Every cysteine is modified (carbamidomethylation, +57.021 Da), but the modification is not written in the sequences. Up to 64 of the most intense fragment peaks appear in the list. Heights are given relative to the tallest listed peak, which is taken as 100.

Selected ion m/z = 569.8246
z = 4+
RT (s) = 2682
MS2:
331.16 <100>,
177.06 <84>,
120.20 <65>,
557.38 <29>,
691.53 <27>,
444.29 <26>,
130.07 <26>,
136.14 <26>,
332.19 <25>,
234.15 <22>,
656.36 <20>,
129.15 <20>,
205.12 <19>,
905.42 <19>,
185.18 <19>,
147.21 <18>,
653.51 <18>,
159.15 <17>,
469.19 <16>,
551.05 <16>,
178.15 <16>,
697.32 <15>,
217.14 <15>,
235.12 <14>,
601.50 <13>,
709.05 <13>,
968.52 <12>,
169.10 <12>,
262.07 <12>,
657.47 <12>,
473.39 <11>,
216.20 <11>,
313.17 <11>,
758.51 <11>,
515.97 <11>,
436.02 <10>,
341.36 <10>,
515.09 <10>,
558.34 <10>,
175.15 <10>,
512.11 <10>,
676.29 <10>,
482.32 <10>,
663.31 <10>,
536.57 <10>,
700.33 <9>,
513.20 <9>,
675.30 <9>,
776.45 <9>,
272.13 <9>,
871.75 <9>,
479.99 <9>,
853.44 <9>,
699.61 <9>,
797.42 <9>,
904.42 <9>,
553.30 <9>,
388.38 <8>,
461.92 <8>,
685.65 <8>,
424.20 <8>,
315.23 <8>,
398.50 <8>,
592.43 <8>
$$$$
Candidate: GFPSVLRGGKYAATSQVLLPSK (almost certain, 99%)
Modifications: none; Chemical formula: C104H170N28O29; Monoisotopic mass: 2275.2689 Da; Bond coverage: 7 of 21; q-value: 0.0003; Observed mass: 2275.269 Da
Peaks accounted for:
- 120.20: imm. F
- 129.15: y1-H2O
- 130.07: y1-NH3
- 136.14: imm. Y
- 147.21: y1
- 177.06: a2
- 205.12: b2
- 217.14: y2-NH3
- 234.15: y2
- 313.17: y3-H2O
- 331.16: y3
- 444.29: y4
- 557.38: y5
- 558.34: y5 isotope
- 656.36: y6
- 657.47: y6 isotope
- 797.42: b8-NH3
- 853.44: b9-H2O or y8-H2O

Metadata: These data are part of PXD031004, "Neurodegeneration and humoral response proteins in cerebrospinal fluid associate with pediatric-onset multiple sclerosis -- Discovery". This one is from Homo sapiens. Sample conditions: material: cerebrospinal fluid; time: first demyelinating attack. Proteolytic enzyme: trypsin. The instrument was Orbitrap Fusion. Low-resolution MS/MS; allow 0.5 m/z on fragment masses.